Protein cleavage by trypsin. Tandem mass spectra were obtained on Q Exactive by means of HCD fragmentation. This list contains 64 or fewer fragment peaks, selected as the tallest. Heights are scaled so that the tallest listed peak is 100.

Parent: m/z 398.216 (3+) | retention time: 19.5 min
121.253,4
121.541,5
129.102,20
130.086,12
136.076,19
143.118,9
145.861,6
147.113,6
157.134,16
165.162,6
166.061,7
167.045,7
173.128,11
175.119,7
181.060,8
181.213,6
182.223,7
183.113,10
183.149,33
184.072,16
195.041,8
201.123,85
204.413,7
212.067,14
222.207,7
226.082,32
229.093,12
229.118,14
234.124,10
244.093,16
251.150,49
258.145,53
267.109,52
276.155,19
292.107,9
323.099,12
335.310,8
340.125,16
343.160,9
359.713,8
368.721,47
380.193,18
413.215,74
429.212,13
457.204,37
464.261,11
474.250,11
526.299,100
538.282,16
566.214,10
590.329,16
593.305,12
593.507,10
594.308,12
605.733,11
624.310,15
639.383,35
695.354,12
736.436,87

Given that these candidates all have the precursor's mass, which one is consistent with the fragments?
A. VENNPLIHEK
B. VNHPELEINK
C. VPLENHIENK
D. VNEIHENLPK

A fits best. Matching the b and y ions to the spectrum gives 10 for A, 1 for B, 1 for C and 3 for D.

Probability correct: 99%
Assignments: 129.102 = y1-H2O, 130.086 = y1-NH3, 147.113 = y1, 201.123 = a2, 226.082 = int(EN-H2O), 229.093 = int(NN), 229.118 = b2, 244.093 = int(EN), 251.150 = int(IH), 258.145 = y2-H2O, 267.109 = int(HE), 276.155 = y2, 343.160 = b3, 359.713 = y6-H2O^2+, 368.721 = y6^2+, 380.193 = int(IHE), 413.215 = y3, 429.212 = a4, 457.204 = b4, 474.250 = y8-NH3^2+, 526.299 = y4, 538.282 = y9-H2O^2+, 590.329 = int(PLIHE), 639.383 = y5, 736.436 = y6